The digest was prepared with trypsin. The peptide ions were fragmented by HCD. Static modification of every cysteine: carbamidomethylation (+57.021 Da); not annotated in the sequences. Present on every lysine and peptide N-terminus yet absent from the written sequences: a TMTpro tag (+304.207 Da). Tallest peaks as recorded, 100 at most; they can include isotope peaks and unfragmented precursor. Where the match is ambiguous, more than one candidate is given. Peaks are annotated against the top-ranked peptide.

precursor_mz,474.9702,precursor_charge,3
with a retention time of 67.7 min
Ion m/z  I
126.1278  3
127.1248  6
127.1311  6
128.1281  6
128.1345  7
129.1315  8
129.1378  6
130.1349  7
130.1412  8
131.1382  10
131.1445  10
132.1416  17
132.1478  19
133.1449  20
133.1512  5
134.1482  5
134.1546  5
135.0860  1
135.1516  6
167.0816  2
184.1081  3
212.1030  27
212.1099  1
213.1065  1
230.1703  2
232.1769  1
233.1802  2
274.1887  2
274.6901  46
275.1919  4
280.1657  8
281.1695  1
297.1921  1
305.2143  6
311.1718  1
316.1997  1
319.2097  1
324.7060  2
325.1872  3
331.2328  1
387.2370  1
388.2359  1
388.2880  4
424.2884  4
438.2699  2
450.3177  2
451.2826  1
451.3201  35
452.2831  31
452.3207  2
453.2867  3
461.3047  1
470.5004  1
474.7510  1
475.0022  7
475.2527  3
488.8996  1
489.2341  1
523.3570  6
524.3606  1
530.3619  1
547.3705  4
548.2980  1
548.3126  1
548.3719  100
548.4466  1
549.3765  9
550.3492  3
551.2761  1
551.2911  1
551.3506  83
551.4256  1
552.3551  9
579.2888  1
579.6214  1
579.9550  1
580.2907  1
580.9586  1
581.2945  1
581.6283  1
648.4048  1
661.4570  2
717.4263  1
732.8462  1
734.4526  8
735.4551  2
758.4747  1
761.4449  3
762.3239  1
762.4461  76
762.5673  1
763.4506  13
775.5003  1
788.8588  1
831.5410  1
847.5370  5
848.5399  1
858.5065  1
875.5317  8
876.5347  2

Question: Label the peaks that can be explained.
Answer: [(126.1278, "reporter"), (127.1248, "reporter"), (127.1311, "reporter"), (128.1281, "reporter"), (128.1345, "reporter"), (129.1315, "reporter"), (129.1378, "reporter"), (130.1349, "reporter"), (130.1412, "reporter"), (131.1382, "reporter"), (131.1445, "reporter"), (132.1416, "reporter"), (132.1478, "reporter"), (133.1449, "reporter"), (133.1512, "reporter"), (134.1482, "reporter"), (134.1546, "reporter"), (135.1516, "reporter"), (184.1081, "PN-CO internal"), (212.1030, "PN internal"), (213.1065, "PN internal 13C"), (274.6901, "y2^2"), (275.1919, "y2^2 13C"), (305.2143, "whole tag"), (311.1718, "VPN internal"), (325.1872, "PNL internal"), (331.2328, "y3^2"), (424.2884, "a1"), (451.3201, "y1"), (452.2831, "b1"), (452.3207, "y1 13C"), (453.2867, "b1 13C"), (523.3570, "a2"), (524.3606, "a2 13C"), (530.3619, "y2-H2O"), (548.3719, "y2"), (549.3765, "y2 13C"), (551.3506, "b2"), (552.3551, "b2 13C"), (648.4048, "b3"), (661.4570, "y3"), (734.4526, "a4"), (735.4551, "a4 13C"), (758.4747, "y4-NH3"), (762.4461, "b4"), (763.4506, "b4 13C"), (775.5003, "y4"), (847.5370, "a5"), (848.5399, "a5 13C"), (858.5065, "b5-NH3"), (875.5317, "b5"), (876.5347, "b5 13C")]

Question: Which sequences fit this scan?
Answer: FVPNLPK, probability 0.98